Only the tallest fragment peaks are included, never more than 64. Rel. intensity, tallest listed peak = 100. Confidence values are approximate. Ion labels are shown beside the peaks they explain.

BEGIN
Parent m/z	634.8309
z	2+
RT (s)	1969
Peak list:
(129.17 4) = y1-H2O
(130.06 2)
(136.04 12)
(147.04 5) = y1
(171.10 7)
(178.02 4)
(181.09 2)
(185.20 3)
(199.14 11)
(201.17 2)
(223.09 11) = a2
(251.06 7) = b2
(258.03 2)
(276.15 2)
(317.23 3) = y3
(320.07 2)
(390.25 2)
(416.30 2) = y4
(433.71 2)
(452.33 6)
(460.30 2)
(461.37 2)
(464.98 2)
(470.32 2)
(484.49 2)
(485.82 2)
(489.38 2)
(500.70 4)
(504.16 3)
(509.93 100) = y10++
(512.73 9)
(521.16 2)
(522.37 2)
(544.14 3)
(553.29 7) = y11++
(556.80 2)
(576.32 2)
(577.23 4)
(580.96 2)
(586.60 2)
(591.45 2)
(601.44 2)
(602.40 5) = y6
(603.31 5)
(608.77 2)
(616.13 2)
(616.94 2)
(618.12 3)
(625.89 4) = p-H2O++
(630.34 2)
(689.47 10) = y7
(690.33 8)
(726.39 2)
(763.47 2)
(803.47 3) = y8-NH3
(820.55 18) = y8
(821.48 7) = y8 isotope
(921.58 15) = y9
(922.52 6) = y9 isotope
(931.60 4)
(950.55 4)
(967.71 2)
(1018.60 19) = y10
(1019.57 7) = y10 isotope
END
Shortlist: {"YSPTMSSVVGLK": "secure"}
Mods: none | Calculated monoisotopic mass: 1267.6482 Da | Precursor mass error: -0.8 ppm | Matched intensity: 60% | Cleavages seen: 9 of 11 | Organism: Ruminiclostridium cellulolyticum | Observed mass: 1267.647 Da | Order not shown by the fragments: S7-V8, G10-L11

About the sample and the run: Conditions of this sample: organism: Ruminiclostridium cellulolyticum + Desulfovibrio vulgaris + Methanospirillum hungatei + Methanosaeta concilii; strain: H10 + Hildenborough + JF-1 + GP6; material: cells (quad-culture cell pellet); medium: modified VM medium with 10 g/L cellulose. enzyme=trypsin. The instrument was LTQ Orbitrap Elite, and the fragmentation method was HCD. MS2 resolution: low (0.5 m/z tolerance).